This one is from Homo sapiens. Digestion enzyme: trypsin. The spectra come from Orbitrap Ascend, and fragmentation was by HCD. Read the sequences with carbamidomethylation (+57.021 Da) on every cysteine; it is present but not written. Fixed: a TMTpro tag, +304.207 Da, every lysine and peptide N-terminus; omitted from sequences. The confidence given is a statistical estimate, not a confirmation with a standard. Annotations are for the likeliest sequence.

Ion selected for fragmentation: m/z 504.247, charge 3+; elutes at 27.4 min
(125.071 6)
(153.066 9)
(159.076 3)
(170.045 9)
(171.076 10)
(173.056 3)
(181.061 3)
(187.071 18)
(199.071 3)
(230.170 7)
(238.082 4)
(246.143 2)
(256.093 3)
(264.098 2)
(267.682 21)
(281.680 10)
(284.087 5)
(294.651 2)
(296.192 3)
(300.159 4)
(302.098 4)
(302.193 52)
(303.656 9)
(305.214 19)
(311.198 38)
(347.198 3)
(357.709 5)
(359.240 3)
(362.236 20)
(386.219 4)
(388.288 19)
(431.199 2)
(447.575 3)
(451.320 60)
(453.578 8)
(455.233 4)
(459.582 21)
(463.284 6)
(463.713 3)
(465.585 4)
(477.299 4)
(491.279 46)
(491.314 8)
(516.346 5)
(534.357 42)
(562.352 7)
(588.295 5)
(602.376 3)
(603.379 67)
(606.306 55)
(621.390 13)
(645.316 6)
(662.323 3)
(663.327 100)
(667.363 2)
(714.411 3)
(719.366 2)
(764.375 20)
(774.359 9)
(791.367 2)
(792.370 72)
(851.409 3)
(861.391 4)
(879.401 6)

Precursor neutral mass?
Neutral mass = 3 × (m/z − 1.00728) = 1509.719 Da.

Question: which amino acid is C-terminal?
It is lysine (K).

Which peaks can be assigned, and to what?
int(GE-CO) 159.08, int(DG) 173.06, int(GE) 187.07, y2-H3PO4^2 267.68, int(EDG-H2O) 284.09, int(EDG) 302.10, intact tag 305.21, y3-H3PO4^2 311.20, b1 362.24, y1 451.32, a2 463.28, b2 491.28, y2-H3PO4 534.36, b3-H2O 588.30, b3 606.31, y3-H3PO4 621.39, b4-H2O 645.32, b4 663.33, y3 719.37, a5 764.38, b5-H2O 774.36, b5 792.37, a6 851.41, b6-H2O 861.39, b6 879.40

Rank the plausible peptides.
GEDGEST[Phospho]K
Chance of being right: 0.99
Alternatives: n/a

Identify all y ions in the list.
y1 and y3.

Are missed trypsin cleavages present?
Zero.

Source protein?
E3 ubiquitin-protein ligase MYCBP2 (MYCBP2, O75592), residues 612 to 619.

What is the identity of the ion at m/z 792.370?
It is b5 at m/z 792.370: the first 5 residues (GEDGE), charge 1+.